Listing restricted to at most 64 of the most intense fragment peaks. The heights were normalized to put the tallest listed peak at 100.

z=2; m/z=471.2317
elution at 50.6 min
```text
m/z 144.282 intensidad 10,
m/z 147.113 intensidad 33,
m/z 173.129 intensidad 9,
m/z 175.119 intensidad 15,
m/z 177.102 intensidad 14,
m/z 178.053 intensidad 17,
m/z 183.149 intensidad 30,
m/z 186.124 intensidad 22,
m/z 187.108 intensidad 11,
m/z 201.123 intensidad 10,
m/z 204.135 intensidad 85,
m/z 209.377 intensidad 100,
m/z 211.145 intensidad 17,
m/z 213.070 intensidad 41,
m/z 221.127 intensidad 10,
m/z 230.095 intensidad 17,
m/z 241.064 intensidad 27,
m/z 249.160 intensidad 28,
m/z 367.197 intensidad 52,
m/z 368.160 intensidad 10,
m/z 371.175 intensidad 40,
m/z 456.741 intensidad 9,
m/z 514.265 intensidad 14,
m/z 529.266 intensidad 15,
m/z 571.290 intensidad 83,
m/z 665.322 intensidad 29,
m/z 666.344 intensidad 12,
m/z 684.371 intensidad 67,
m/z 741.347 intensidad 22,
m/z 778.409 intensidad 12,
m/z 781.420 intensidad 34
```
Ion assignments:
mz,ion
147.113,y1
183.149,internal-PL-CO
186.124,y2-H2O
187.108,y2-NH3
204.135,y2
211.145,internal-PL
230.095,a2
367.197,y3
368.160,internal-GFY
371.175,b3
514.265,y4
571.290,y5
684.371,y6
781.420,y7
Best match: C[+57.0215]PLGFYGK (99%)
Elemental formula: C44H64N10O11S | Error: +1.2 ppm | Intensity explained: 58% | Cleavages seen: 7 of 7 | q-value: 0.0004

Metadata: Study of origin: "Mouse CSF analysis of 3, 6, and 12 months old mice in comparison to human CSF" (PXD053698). The study's record names Homo sapiens and Mus musculus. The digest was prepared with trypsin. Instrument: Q Exactive (fragmentation by HCD).